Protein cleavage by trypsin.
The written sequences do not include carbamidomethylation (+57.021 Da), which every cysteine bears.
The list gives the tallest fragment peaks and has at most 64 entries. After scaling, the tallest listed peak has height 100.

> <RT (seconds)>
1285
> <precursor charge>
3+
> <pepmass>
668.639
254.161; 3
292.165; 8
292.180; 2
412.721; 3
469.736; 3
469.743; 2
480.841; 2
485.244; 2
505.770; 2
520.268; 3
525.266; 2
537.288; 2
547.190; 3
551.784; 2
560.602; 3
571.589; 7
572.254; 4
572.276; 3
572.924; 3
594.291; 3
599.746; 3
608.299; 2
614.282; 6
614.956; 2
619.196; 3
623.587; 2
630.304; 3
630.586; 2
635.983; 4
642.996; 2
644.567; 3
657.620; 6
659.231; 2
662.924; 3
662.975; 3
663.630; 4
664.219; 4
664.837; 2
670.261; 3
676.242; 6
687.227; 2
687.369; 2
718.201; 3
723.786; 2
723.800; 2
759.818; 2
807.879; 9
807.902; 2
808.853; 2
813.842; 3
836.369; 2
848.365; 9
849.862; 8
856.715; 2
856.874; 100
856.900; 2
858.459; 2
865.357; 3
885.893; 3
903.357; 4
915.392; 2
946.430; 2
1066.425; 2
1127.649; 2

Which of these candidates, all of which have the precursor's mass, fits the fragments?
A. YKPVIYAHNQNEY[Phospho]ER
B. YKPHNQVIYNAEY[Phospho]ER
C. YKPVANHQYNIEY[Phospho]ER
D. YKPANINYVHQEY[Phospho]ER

C, YKPVANHQYNIEY[Phospho]ER. b and y ion matches: 6 for A, 6 for B, 10 for C and 7 for D.

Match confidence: 0.99
Peak identities: 547.190: y3, 676.242: y4, 903.357: y6, 1066.425: y7, 856.874: y13++, 571.589: y13+++, 614.282: y14+++, 292.165: b2, 469.743: b8++, 608.299: b10++, 664.837: b11++, 915.392: b14++, 848.365: y13-NH3++, 635.983: parent-H3PO4+++